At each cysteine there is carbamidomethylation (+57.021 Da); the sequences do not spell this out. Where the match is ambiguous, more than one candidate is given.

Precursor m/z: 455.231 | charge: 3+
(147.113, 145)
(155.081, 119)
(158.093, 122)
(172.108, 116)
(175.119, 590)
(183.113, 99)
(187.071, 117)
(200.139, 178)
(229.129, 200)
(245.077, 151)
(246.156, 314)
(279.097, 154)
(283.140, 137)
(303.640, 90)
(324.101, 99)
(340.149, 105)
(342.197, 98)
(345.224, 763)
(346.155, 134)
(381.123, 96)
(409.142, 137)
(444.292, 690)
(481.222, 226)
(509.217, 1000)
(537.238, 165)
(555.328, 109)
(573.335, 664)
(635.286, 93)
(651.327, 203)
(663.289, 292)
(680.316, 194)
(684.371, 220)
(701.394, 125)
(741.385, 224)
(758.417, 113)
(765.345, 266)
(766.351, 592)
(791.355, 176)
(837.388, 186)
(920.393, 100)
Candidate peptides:
1. KGCYPGQEVVAR (0.99)
Modified residues: only the fixed ones
Elemental formula: C58H94N18O18S
Calculated monoisotopic mass: 1362.6714 Da
Share of listed intensity explained: 70%
Backbone bonds with an ion: 9 of 11
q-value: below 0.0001
From protein: Glycine cleavage T protein (Aminomethyl transferase) (gcvT, Q1LMB7)
Neutral mass: 1362.671 Da
Order not shown by the fragments: K1-C3
Ion assignments:
(147.113, 145) [?]
(155.081, 119) [internal PG]
(158.093, 122) [y1-NH3]
(172.108, 116) [?]
(175.119, 590) [y1]
(183.113, 99) [?]
(187.071, 117) [?]
(200.139, 178) [?]
(229.129, 200) [y2-NH3]
(245.077, 151) [?]
(246.156, 314) [y2]
(279.097, 154) [?]
(283.140, 137) [internal PGQ]
(303.640, 90) [b5++]
(324.101, 99) [internal CY]
(340.149, 105) [?]
(342.197, 98) [y6-H2O++]
(345.224, 763) [y3]
(346.155, 134) [b3]
(381.123, 96) [internal GCY]
(409.142, 137) [?]
(444.292, 690) [y4]
(481.222, 226) [a4]
(509.217, 1000) [b4]
(537.238, 165) [?]
(555.328, 109) [y5-H2O]
(573.335, 664) [y5]
(635.286, 93) [?]
(651.327, 203) [?]
(663.289, 292) [b6]
(680.316, 194) [?]
(684.371, 220) [y6-NH3]
(701.394, 125) [y6]
(741.385, 224) [y7-NH3]
(758.417, 113) [y7]
(765.345, 266) [?]
(766.351, 592) [?]
(791.355, 176) [b7]
(837.388, 186) [?]
(920.393, 100) [b8]

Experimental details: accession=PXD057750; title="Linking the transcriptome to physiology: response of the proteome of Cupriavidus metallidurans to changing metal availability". Material from Cupriavidus metallidurans CH34 was analysed. Sample details: medium: Tris-buffered mineral salt medium with sodium gluconate. Proteins were proteolysed with trypsin. Precursors were fragmented using HCD; instrument: Orbitrap Exploris 480.